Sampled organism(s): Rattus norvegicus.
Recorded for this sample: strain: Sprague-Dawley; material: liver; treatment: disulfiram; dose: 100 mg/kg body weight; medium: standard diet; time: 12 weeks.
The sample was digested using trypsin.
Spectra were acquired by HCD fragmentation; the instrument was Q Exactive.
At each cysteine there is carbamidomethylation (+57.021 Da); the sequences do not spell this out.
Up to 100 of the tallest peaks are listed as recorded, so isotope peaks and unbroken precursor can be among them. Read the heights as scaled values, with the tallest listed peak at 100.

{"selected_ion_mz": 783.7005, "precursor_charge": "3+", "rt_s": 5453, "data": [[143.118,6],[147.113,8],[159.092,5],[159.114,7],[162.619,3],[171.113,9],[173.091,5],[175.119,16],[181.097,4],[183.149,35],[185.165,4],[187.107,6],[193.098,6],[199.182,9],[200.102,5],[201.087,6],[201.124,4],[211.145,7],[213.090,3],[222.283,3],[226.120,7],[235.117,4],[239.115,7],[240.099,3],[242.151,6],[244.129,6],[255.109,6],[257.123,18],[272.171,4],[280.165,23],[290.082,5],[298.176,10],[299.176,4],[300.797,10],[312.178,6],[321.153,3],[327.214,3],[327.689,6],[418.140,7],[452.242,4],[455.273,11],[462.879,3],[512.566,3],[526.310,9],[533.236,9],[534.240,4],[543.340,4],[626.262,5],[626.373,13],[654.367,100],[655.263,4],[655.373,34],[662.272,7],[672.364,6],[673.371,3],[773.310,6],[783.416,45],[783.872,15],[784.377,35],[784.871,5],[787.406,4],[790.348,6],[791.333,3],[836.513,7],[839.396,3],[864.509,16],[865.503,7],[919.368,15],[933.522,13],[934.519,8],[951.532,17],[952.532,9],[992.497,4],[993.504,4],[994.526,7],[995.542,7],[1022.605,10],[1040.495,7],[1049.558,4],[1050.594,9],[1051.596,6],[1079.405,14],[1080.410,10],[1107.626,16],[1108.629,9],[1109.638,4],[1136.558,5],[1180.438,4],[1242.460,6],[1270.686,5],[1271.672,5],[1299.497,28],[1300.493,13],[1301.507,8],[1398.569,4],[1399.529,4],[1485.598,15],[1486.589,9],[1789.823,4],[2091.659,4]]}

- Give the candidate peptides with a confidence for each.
  RGIQAQPISVGYCEQEFEHT (prob. 0.99)

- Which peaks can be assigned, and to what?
  GI-CO internal = 143.118, SV-CO internal = 159.114, GI internal = 171.113, PI-CO internal = 183.149, SV internal = 187.107, QA internal = 200.102, IS internal = 201.124, PI internal = 211.145, QP internal = 226.120, y2-H2O = 239.115, IQ internal = 242.151, SVG internal = 244.129, y2 = 257.123, PIS-H2O internal = 280.165, CE internal = 290.082, PIS internal = 298.176, b3 = 327.214, b6^2 = 327.689, CEQ internal = 418.140, b4 = 455.273, b5 = 526.310, y4 = 533.236, y4 M+1 = 534.240, a6 = 626.373, b6 = 654.367, b6 M+1 = 655.373, y5 = 662.272, y6-NH3 = 773.310, y6 = 790.348, y13-NH3^2 = 791.333, a8 = 836.513, b8 = 864.509, y7 = 919.368, b9-H2O = 933.522, b9-H2O M+1 = 934.519, b9 = 951.532, b9 M+1 = 952.532, a10 = 1022.605, b10 = 1050.594, b10 M+1 = 1051.596, y8 = 1079.405, y8 M+1 = 1080.410, b11 = 1107.626, b11 M+1 = 1108.629, b11 M+2 = 1109.638, y9 = 1242.460, b12 = 1270.686, y10 = 1299.497, y10 M+1 = 1300.493, y10 M+2 = 1301.507, y11 = 1398.569, y12 = 1485.598, y12 M+1 = 1486.589

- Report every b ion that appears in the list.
  b3, b4, b5, b6, b8, b9, b10, b11 and b12.

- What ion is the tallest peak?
  At m/z 654.367: b6, corresponding to the first 6 residues (RGIQAQ), charge 1+.

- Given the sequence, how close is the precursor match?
  -2.5 ppm, based on a calculated m/z of 783.7025.